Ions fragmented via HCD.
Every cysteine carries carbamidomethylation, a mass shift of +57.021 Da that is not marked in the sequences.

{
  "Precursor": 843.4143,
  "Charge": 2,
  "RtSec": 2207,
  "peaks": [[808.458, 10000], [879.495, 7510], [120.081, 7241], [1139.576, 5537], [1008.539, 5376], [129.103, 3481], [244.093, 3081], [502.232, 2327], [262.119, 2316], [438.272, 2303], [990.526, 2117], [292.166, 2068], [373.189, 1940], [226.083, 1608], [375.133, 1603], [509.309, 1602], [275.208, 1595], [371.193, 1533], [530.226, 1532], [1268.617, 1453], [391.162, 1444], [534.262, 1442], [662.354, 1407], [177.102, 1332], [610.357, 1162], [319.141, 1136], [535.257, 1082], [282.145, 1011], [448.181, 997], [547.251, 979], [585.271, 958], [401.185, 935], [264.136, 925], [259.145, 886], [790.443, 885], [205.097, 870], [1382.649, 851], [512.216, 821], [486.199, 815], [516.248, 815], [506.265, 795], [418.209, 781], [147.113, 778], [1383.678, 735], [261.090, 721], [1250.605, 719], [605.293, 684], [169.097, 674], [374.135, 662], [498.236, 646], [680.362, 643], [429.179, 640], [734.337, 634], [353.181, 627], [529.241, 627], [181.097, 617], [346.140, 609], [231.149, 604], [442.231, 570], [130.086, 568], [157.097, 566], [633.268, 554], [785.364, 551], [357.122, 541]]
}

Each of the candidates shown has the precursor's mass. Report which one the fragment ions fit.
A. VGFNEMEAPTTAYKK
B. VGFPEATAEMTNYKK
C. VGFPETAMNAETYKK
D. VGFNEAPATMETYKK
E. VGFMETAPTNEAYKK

Answer: A

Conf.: 99%
Identified fragments: 147.113 y(1) | 275.208 y(2) | 438.272 y(3) | 509.309 y(4) | 610.357 y(5) | 808.458 y(7) | 879.495 y(8) | 1008.539 y(9) | 1139.576 y(10) | 1268.617 y(11) | 157.097 b(2) | 418.209 b(4) | 547.251 b(5) | 130.086 y(1)-NH3 | 790.443 y(7)-H2O | 990.526 y(9)-H2O | 1250.605 y(11)-H2O | 785.364 y(14)-NH3++ | 401.185 b(4)-NH3 | 529.241 b(5)-H2O | 530.226 b(5)-NH3 | 129.103 a(2) | 169.097 int AP | 177.102 int GF-CO | 205.097 int GF | 226.083 int NE-H2O | 244.093 int NE | 261.090 int EM | 262.119 int FN | 292.166 int YK | 319.141 int GFN | 357.122 int NEM-H2O | 371.193 int APTT | 375.133 int NEM | 391.162 int FNE | 429.179 int MEAP | 448.181 int GFNE | 662.354 int PTTAYK | 120.081 immonium F